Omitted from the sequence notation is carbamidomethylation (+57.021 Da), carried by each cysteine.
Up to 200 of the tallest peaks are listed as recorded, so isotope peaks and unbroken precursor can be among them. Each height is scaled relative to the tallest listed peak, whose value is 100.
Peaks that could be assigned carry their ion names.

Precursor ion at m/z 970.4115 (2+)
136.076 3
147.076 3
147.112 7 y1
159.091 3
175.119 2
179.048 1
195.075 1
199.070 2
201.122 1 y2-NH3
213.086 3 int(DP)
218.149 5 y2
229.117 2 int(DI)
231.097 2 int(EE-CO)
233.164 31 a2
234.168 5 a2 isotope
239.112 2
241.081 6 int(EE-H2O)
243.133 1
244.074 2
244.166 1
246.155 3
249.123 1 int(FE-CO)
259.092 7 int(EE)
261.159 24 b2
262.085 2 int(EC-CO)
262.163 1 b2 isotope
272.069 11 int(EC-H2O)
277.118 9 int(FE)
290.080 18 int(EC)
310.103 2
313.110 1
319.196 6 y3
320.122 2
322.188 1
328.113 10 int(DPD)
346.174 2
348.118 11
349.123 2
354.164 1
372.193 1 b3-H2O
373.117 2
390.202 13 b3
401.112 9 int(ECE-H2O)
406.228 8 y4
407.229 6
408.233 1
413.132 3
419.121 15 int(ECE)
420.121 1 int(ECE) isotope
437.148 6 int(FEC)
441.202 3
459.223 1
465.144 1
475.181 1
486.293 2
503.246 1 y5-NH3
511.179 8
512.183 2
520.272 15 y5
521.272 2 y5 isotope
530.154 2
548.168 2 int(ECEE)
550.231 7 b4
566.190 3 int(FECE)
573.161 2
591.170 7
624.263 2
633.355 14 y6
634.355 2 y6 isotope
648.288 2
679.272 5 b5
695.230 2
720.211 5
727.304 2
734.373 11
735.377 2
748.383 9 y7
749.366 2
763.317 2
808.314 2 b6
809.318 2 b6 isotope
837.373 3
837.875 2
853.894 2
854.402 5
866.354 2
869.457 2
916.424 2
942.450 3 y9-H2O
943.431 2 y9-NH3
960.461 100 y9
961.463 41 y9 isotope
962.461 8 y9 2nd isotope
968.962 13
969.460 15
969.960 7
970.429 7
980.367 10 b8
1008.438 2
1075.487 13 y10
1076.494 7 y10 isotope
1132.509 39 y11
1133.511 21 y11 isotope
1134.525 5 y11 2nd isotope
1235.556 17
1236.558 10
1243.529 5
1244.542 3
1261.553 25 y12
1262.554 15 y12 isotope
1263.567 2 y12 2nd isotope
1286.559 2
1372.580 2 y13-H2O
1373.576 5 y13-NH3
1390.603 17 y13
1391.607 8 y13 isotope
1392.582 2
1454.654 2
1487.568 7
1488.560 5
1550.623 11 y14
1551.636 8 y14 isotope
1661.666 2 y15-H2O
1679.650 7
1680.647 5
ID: LFECEEGDPDDINSTAK (confident)
Calculated mass: 1938.8153 Da | Matched intensity: 72% | Bond coverage: 14 of 16 | From protein: Dynactin subunit 4 (DCTN4, Q9UJW0) | Protein's organism: Homo sapiens

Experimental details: The sample was prepared from Homo sapiens. Conditions of this sample: strain: K562; treatment: none (nuclear proteome); extract: nuclear extract, FASP digest; method: label-free, SAX fractionation; fraction: SAX pH 3. The technique used to fragment the peptides was HCD.